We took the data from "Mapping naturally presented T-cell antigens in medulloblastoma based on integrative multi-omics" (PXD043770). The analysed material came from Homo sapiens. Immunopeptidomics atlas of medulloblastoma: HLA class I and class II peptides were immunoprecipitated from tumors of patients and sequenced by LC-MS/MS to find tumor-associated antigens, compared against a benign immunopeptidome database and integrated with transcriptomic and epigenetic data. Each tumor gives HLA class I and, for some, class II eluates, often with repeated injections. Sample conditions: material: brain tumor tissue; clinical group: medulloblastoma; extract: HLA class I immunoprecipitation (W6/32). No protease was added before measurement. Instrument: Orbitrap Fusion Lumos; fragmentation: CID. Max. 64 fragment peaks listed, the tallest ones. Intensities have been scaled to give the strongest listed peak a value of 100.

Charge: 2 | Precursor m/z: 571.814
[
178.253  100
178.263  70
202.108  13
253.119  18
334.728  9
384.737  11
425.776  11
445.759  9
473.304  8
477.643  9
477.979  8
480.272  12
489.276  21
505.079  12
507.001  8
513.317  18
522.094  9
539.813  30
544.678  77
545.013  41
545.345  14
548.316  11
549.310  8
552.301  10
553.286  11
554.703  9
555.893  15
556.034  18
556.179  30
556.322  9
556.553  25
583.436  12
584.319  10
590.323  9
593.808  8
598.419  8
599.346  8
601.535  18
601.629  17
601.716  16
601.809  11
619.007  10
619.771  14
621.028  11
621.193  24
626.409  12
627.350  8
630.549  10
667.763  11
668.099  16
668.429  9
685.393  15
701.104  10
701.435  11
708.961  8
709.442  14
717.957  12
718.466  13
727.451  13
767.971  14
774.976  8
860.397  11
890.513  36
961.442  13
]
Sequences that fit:
1. KRLDLTYSF	highly likely
PTMs: none | Explained intensity: 13% | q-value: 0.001 | Source protein: Basement membrane-specific heparan sulfate proteoglycan core protein (HSPG2, P98160) | Taxon: Homo sapiens | Observed mass: 1141.613 Da | Order taken from the database: K1-D4, L5-T6
What each peak is:
[
178.253  100 <?>
178.263  70 <?>
202.108  13 <?>
253.119  18 <y2>
334.728  9 <?>
384.737  11 <?>
425.776  11 <?>
445.759  9 <b7^2>
473.304  8 <?>
477.643  9 <?>
477.979  8 <?>
480.272  12 <b8-H2O^2>
489.276  21 <b8^2>
505.079  12 <?>
507.001  8 <?>
513.317  18 <b4>
522.094  9 <?>
539.813  30 <?>
544.678  77 <?>
545.013  41 <?>
545.345  14 <?>
548.316  11 <?>
549.310  8 <?>
552.301  10 <?>
553.286  11 <?>
554.703  9 <?>
555.893  15 <?>
556.034  18 <?>
556.179  30 <?>
556.322  9 <?>
556.553  25 <?>
583.436  12 <?>
584.319  10 <?>
590.323  9 <?>
593.808  8 <?>
598.419  8 <?>
599.346  8 <?>
601.535  18 <?>
601.629  17 <?>
601.716  16 <?>
601.809  11 <?>
619.007  10 <?>
619.771  14 <?>
621.028  11 <?>
621.193  24 <?>
626.409  12 <?>
627.350  8 <?>
630.549  10 <?>
667.763  11 <?>
668.099  16 <?>
668.429  9 <?>
685.393  15 <?>
701.104  10 <?>
701.435  11 <?>
708.961  8 <?>
709.442  14 <b6-H2O>
717.957  12 <?>
718.466  13 <?>
727.451  13 <b6>
767.971  14 <?>
774.976  8 <?>
860.397  11 <?>
890.513  36 <b7>
961.442  13 <?>
]